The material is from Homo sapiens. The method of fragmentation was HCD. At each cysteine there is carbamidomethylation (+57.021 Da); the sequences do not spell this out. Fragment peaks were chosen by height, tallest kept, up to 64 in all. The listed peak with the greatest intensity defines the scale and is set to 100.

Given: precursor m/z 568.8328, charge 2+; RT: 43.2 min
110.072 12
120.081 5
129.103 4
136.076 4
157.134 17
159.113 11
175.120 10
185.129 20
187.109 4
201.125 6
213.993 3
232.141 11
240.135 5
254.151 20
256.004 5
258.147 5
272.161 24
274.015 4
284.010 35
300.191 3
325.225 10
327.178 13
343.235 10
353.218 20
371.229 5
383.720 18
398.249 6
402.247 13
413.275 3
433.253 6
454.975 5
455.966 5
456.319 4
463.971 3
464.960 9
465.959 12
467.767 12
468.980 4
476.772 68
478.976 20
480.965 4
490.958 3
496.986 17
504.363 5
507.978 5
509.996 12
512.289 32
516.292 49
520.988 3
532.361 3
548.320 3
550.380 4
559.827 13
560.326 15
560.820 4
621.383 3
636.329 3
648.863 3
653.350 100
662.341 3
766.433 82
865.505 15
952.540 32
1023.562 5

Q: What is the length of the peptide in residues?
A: Residues: 11.

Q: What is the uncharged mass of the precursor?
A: It is 1135.651 Da, since (m/z − 1.00728) × 2 gives that value.

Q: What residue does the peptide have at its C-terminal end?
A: It is arginine (R).

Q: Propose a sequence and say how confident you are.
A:
  LASVLHNGLGR [99%]

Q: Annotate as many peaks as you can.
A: 110.072 -> immonium H, 157.134 -> a2, 159.113 -> SV-CO internal, 175.120 -> y1, 185.129 -> b2, 187.109 -> SV internal, 232.141 -> y2, 240.135 -> ASV-H2O internal, 254.151 -> b3-H2O, 258.147 -> ASV internal, 272.161 -> b3, 300.191 -> SVL internal, 327.178 -> y6^2+, 343.235 -> a4, 353.218 -> b4-H2O, 371.229 -> b4, 383.720 -> y7^2+, 402.247 -> y4, 433.253 -> y8^2+, 467.767 -> y9-H2O^2+, 476.772 -> y9^2+, 512.289 -> y10^2+, 516.292 -> y5, 559.827 -> precursor-H2O^2+, 560.326 -> precursor-NH3^2+, 636.329 -> y6-NH3, 653.350 -> y6, 766.433 -> y7, 865.505 -> y8, 952.540 -> y9, 1023.562 -> y10

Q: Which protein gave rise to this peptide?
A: Large ribosomal subunit protein mL43 (MRPL43, Q8N983), residues 11 to 21.

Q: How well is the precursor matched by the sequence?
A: Theory gives m/z 568.8304; the error is then +4.3 ppm.

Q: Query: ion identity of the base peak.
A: For m/z 653.350, the assignment is y6: the last 6 residues (HNGLGR), charge 1+.